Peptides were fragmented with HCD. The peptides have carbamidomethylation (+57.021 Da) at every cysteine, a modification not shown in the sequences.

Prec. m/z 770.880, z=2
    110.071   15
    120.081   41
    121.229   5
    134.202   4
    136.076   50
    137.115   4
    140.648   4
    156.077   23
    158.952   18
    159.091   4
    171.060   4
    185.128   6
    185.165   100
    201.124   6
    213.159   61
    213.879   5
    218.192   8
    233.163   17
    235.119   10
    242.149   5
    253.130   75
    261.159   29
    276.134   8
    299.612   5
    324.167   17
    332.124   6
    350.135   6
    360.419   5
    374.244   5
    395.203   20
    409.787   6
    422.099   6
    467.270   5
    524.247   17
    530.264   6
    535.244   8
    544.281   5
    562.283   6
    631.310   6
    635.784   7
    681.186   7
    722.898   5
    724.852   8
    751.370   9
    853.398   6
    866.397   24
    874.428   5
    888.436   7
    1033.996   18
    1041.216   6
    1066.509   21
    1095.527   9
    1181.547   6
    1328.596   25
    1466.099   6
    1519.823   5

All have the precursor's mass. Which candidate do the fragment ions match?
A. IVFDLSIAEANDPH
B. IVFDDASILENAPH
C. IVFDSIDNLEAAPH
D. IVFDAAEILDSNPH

C. Matched b and y ions: 7 for A, 7 for B, 12 for C and 6 for D.

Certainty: 0.90
Fragment assignments:
ion	m/z
y1	156.077
y2	253.130
y3	324.167
y4	395.203
y5	524.247
y7	751.370
y8	866.397
y10	1066.509
y11	1181.547
y12	1328.596
b2	213.159
b5	562.283
y2-H2O	235.119
b5-H2O	544.281
a2	185.165
internal-SI	201.124
internal-FDS-H2O	332.124
internal-FDS	350.135
imm H	110.071
imm F	120.081